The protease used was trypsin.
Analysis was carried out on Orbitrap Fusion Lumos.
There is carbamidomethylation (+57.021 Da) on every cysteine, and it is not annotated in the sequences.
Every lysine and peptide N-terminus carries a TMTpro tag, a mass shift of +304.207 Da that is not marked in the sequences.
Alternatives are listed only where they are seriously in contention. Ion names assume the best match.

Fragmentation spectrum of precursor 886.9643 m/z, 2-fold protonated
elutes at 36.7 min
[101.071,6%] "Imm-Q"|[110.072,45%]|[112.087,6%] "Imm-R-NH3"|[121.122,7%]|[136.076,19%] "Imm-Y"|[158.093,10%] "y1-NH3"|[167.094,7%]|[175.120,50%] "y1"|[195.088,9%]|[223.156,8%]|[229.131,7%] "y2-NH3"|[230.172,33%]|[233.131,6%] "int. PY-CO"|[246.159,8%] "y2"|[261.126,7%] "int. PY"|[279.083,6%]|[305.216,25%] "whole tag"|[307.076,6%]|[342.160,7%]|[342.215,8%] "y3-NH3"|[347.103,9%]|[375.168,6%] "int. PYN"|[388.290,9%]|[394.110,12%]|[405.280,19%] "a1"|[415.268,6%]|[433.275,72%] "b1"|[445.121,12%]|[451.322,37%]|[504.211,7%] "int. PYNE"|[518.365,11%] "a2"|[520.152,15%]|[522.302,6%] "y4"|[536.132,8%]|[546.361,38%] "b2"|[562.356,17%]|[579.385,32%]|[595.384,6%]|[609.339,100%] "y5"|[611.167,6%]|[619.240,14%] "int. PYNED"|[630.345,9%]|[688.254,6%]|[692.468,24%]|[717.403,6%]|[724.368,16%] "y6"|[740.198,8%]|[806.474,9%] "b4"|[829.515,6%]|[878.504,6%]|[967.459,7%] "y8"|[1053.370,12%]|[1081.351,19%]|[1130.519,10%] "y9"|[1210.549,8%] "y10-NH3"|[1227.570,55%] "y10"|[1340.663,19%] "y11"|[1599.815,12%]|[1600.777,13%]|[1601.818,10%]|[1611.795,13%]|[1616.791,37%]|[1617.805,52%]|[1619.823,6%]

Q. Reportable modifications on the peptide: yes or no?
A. No reportable modification.

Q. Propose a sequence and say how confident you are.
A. QLPYNEDSYLAR [firm]

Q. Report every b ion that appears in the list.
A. b1, b2 and b4.